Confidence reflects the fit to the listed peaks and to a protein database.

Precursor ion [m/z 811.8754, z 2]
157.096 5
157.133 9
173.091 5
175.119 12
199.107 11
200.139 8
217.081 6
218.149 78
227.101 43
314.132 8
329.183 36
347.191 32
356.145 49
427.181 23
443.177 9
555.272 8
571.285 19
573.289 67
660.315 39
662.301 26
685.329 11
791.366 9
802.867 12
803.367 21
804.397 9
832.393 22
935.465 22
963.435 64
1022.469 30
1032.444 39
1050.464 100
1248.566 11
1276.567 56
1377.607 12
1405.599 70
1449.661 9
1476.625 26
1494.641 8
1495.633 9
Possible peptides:
- ALDRDNFMSPEEAK (0.99)
PTMs: none
Precursor mass error: -2.7 ppm
Share of listed intensity explained: 93%
Backbone bonds with an ion: 9 of 13
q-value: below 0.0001
From protein: ATP-dependent Clp protease proteolytic subunit (clpP, Q5LUQ0)
Residues: 177-190
Species: Ruegeria pomeroyi
Observed mass: 1621.736 Da
Order not fixed by the main ion series: A1-D3, R4-D5, P10-E11
Peak annotations:
157.096 5 ?
157.133 9 a2
173.091 5 ?
175.119 12 ?
199.107 11 int PE-CO
200.139 8 y2-H2O
217.081 6 ?
218.149 78 y2
227.101 43 int PE
314.132 8 int SPE
329.183 36 y3-H2O
347.191 32 y3
356.145 49 int PEE
427.181 23 int PEEA
443.177 9 int SPEE
555.272 8 y5-H2O
571.285 19 b5
573.289 67 y5
660.315 39 y6
662.301 26 y11 2+
685.329 11 b6
791.366 9 y7
802.867 12 precursor-H2O 2+
803.367 21 precursor-NH3 2+
804.397 9 a7
832.393 22 b7
935.465 22 ?
963.435 64 b8
1022.469 30 a9
1032.444 39 b9-H2O
1050.464 100 b9
1248.566 11 a11
1276.567 56 b11
1377.607 12 a12
1405.599 70 b12
1449.661 9 ?
1476.625 26 b13
1494.641 8 ?
1495.633 9 ?

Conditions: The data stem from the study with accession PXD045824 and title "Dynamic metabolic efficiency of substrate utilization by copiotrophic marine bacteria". Organisms in this study: Alteromonas macleodii and Ruegeria pomeroyi DSS-3. Conditions of this sample: strain: DSS-3; material: cells; medium: acetate. The proteins underwent trypsin digestion. The mass spectrometer was Orbitrap Fusion.